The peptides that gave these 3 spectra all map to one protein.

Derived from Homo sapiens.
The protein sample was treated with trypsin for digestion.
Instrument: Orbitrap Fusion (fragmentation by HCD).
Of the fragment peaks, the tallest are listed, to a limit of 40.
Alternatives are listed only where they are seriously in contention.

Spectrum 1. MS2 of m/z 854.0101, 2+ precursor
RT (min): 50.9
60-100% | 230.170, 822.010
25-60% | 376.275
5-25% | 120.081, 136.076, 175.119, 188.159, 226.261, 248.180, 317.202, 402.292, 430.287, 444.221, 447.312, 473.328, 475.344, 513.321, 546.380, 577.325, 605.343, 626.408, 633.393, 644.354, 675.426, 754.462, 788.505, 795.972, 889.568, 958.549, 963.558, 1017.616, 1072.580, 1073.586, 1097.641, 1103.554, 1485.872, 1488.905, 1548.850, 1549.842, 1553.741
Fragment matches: cleaved tag 230.170; prec-CH4SO 2+ 822.010; y1 376.275; b1 317.202; y3 546.380; b3-CH4SO 513.321; b5-CH4SO 754.462; b2 430.287; y4 675.426; y2 475.344; b8-CH4SO 1097.641; y7 1017.616; y5 788.505; b3 577.325; y6 889.568; b4-CH4SO 626.408; a2 402.292
Best match: (tmt)-SLM(ox)IQTLEAVK(tmt) - almost certain

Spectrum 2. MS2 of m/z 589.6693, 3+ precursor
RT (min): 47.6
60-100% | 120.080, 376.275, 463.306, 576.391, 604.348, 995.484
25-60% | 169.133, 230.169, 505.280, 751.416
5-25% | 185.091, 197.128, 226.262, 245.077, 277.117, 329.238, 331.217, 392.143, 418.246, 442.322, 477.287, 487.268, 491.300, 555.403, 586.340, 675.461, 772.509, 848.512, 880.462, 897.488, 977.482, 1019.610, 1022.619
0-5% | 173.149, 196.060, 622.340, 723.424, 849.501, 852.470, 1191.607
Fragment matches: y2 463.306; y3 576.391; y1 376.275; b7 995.484; b4 604.348; Imm-F 120.080; cleaved tag 230.169; internal PV-CO 169.133; b3 505.280; b5 751.416; internal PV 197.128; b6 880.462; y4 675.461; y5 772.509; internal FED 392.143; b1 331.217; internal FE 277.117; b2 418.246; b7-H2O 977.482; b4-H2O 586.340; b3-H2O 487.268; internal ED 245.077; a3 477.287; a5 723.424; b9 1191.607; a6 852.470
Best match: (tmt)-TSSVFEDPVISK(tmt) - almost certain

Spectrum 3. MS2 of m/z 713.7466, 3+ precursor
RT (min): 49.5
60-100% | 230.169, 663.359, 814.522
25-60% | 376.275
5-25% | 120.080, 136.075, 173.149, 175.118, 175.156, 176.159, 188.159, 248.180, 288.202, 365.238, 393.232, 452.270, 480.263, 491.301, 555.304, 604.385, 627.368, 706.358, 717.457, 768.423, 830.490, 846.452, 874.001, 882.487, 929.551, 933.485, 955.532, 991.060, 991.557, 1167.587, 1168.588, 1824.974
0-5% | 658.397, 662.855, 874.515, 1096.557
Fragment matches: cleaved tag 230.169; b7 2+ 663.359; y5 814.522; y1 376.275; b1 393.232; b2 480.263; y2 491.301; y3 604.385; Imm-Y 136.075; a1 365.238; y10 2+ 830.490; b4 706.358; internal PEFK(tmt)D 846.452; b11 2+ 882.487; y6 929.551; y11 2+ 874.001; b9 2+ 768.423; a2 452.270; Imm-F 120.080
Best match: (tmt)-YSPEFK(tmt)DPLIDK(tmt) - almost certain

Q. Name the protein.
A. Small ribosomal subunit protein uS7m (MRPS7, Q9Y2R9).

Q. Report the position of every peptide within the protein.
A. YSPEFKDPLIDK (37-48), TSSVFEDPVISK (82-93), SLMIQTLEAVK (109-119).

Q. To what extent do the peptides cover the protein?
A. Of 242 residues, they cover 35 (14%).